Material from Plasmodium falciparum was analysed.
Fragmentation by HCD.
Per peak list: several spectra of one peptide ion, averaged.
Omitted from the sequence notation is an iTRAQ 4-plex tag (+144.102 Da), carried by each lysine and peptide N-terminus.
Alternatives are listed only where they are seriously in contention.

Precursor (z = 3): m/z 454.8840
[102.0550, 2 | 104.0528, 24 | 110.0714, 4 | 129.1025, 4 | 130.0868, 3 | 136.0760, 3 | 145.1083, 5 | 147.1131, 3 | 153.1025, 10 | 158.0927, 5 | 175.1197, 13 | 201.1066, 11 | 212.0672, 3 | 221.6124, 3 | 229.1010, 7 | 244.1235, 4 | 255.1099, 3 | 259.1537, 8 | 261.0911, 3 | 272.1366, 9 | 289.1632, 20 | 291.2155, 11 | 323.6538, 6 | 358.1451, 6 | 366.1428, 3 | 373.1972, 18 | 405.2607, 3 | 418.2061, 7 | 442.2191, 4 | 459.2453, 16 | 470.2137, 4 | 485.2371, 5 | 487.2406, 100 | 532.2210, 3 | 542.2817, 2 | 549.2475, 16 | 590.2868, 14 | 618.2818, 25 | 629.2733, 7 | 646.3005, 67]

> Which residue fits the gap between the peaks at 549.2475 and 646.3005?
With a residue mass of 97.0528, proline (P) matches the gap of 97.0530.

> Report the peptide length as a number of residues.
Number of residues: 10.

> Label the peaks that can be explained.
- y1, 175.12
- y2, 289.16
- y3, 418.21
- y4, 549.25
- y5, 646.30
- y5^2, 323.65
- b1, 259.15
- b2, 373.20
- b3, 487.24
- b4, 618.28
- y1-17, 158.09
- y2-17, 272.14
- y4-17, 532.22
- y5-17, 629.27
- b3-17, 470.21
- a3, 459.25
- a4, 590.29
- int(PM-28), 201.11
- int(PM), 229.10
- int(ME), 261.09
- int(PME), 358.15
- int(NMVP), 442.22
- imm. E, 102.06
- imm. M, 104.05
- tag ion, 145.11

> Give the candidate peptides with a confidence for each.
1. NNNMVPMENR, 0.99

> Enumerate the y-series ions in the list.
y1, y2, y3, y4 and y5.

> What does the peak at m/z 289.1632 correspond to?
At m/z 289.1632: y2, corresponding to the last 2 residues (NR), charge 1+.